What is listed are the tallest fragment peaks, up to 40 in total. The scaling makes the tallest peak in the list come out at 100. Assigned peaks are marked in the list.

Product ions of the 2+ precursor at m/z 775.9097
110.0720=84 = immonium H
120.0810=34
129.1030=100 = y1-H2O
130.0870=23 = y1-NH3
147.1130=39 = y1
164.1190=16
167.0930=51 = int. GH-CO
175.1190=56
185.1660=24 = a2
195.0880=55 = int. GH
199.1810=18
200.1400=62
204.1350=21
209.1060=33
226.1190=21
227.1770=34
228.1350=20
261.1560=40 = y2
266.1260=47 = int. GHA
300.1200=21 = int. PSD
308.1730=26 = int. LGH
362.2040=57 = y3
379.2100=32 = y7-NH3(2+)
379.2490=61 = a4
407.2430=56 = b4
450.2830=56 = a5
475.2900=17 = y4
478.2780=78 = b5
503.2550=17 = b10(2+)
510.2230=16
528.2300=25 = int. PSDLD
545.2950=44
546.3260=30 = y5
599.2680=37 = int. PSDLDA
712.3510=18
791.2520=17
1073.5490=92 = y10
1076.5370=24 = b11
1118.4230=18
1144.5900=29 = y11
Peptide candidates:
- VLGHAPSDLDAITNK, probability 0.99
Monoisotopic mass: 1549.8100 Da; Backbone bonds with an ion: 7 of 14; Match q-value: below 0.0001; Taxon: Neurospora crassa; Precursor neutral mass: 1549.805 Da; Order not shown by the fragments: V1-H4, P6-D10

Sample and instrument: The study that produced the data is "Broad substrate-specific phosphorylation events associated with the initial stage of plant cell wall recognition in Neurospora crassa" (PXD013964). This one is from Neurospora crassa. Conditions of this sample: strain: FGSC 2489; genotype: wild type; medium: Vogel's salts, pre-grown on 2% sucrose; treatment: cellobiose; dose: 0.5%; time: 2 minute. The enzyme used for digestion was trypsin. Data acquired on Q Exactive.